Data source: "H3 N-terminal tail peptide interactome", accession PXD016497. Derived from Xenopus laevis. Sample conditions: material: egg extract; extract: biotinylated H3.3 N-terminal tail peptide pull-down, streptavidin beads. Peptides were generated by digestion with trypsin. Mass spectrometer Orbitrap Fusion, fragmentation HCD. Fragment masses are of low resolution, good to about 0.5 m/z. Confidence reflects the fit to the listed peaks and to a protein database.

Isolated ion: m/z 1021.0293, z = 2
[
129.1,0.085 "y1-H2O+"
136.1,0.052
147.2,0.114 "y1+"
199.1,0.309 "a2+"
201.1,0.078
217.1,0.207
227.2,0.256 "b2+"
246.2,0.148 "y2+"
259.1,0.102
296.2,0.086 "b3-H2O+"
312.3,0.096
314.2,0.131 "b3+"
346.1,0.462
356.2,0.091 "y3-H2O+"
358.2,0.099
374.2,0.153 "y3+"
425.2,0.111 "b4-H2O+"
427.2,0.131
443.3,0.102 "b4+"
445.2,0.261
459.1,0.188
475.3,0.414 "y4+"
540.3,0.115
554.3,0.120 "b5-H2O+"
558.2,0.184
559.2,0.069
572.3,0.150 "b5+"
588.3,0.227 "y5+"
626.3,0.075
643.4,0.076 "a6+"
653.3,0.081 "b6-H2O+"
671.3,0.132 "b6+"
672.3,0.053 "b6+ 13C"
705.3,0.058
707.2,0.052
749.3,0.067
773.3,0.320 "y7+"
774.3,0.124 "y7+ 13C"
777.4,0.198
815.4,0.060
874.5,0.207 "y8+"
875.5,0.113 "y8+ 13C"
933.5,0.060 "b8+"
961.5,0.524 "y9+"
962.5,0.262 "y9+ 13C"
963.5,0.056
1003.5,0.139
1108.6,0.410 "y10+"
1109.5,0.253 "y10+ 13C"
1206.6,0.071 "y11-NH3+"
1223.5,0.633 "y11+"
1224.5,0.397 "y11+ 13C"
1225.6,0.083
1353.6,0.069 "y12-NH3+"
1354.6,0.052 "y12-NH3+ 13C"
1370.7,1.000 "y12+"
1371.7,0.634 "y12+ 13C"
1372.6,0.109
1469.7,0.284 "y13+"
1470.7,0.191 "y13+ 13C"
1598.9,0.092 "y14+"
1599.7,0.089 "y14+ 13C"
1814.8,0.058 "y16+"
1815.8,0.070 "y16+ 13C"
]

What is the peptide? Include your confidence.
LLSEEVFDFSTGQITQVK
Probability: 0.99